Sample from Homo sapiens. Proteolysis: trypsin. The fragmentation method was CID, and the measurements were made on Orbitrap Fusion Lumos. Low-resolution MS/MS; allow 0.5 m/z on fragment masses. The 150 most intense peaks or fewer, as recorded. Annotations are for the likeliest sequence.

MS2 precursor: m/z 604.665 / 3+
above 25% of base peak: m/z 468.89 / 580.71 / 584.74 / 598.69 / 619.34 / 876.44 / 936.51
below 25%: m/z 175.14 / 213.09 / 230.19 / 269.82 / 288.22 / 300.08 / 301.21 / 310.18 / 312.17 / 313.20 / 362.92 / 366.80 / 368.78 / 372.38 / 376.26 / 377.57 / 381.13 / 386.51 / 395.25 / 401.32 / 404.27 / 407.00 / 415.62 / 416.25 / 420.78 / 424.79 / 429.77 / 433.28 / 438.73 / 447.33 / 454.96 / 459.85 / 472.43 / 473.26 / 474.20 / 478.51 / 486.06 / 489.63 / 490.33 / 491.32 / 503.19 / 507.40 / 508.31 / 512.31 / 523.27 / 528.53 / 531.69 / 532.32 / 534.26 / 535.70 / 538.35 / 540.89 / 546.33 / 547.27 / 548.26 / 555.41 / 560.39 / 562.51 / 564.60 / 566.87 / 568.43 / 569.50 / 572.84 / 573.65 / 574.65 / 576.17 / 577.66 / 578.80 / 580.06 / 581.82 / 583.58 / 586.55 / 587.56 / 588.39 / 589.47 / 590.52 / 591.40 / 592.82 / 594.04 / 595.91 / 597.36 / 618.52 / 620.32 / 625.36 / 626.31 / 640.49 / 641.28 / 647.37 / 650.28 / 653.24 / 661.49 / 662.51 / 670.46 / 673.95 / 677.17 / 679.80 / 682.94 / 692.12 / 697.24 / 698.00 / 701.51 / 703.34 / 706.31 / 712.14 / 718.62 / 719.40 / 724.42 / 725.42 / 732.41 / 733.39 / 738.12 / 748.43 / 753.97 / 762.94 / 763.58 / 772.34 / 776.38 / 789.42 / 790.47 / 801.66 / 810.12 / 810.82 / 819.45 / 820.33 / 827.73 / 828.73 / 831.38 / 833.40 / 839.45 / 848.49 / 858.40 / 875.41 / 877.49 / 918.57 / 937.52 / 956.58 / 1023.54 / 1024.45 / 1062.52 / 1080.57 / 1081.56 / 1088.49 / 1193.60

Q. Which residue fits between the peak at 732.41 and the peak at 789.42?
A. The gap is 57.01, which matches glycine (G), residue mass 57.02.

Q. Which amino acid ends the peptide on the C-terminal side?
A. Arginine (R)

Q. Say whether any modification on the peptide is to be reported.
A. Yes. To report: a TMT 6/10/11-plex tag on the N-terminus.

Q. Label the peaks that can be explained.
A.
y2 +IR 288.22
y3 +L 401.32
y4 +H 538.35
y5 +S 625.36
y6 +V 724.42
y7 +D 839.45
y8 +P 936.51
y8(2+) 468.89
y9 +S 1023.54
y9(2+) 512.31
y10 +G 1080.57
y10(2+) 540.89
y11 +L 1193.60
y11(2+) 597.36
y14(2+) +SSQ 748.43
b4 619.34
b5 +L 732.41
b5(2+) 366.80
b6 +G 789.42
b6(2+) 395.25
b7 +S 876.44
b7(2+) 438.73
b9 +PD 1088.49
b13(2+) 762.94
b14(2+) +I 819.45
y11-18(2+) 588.39
b3-18 473.26
b6-17 772.34
b7-18(2+) 429.77
a2 376.26
precursor-18(3+) 598.69
b3-18+i 474.20
b4+i 620.32
y5+i 626.31
y6+i 725.42
b5+i 733.39
b6+i 790.47
b7+i 877.49
y8+i 937.52
y9+i 1024.45
y10+i 1081.56

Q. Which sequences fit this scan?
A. [+229.1629]-SSSQLGSPDVSHLIR
How sure: very strong

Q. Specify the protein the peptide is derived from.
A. Protein TANC2 (TANC2, Q9HCD6), residues 1738 to 1752.

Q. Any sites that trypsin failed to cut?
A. None were missed.

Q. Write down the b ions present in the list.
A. b4, b5, b6, b7, b9, b13 and b14.

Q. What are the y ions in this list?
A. y2, y3, y4, y5, y6, y7, y8, y9, y10, y11 and y14.